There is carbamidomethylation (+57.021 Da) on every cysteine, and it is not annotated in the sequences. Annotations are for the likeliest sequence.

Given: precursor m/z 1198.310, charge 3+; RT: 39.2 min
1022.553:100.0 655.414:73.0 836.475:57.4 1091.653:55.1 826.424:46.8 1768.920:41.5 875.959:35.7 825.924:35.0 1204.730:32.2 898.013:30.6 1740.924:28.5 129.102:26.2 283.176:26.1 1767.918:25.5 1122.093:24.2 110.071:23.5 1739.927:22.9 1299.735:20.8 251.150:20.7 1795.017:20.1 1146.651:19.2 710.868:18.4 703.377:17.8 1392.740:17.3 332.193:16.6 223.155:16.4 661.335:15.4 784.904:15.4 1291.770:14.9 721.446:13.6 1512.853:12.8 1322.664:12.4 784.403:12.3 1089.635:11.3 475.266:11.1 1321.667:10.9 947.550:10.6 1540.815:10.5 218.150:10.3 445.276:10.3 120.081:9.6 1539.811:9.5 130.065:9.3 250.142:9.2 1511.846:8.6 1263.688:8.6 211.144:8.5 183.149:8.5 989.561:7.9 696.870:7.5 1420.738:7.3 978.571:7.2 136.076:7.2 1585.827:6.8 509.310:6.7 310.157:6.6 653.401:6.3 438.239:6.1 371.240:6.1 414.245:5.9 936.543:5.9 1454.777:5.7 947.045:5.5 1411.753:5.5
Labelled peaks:
218.15,y2 +AK
332.19,y3 +N
445.28,y4 +L
836.48,y15(2+)
251.15,b2 +HI
1321.67,b11
661.34,b11(2+)
1420.74,b12 +V
710.87,b12(2+)
784.40,b13(2+) +F
1767.92,b15 +TV
129.10,y1-H2O
1263.69,y24-NH3(2+)
825.92,b14-H2O(2+)
826.42,b14-NH3(2+)
875.96,b15-NH3(2+)
223.16,a2
1392.74,a12
1739.93,a15
283.18,PGK internal
371.24,TLR internal
110.07,immonium H
120.08,immonium F
136.08,immonium Y
784.90,b13(2+) iso1
1322.66,b11 iso1
1740.92,a15 iso1
1768.92,b15 iso1
First choice: HIQTLRDWGVDVFTVPGKGYSLPEPIQ(deam)LLNAK
Probability correct: 35%
Observed mass: 3591.908 Da

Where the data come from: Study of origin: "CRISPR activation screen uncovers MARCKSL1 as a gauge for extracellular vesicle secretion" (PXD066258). Sampled organism(s): Homo sapiens. Proteins were digested with trypsin. Fragmentation | HCD.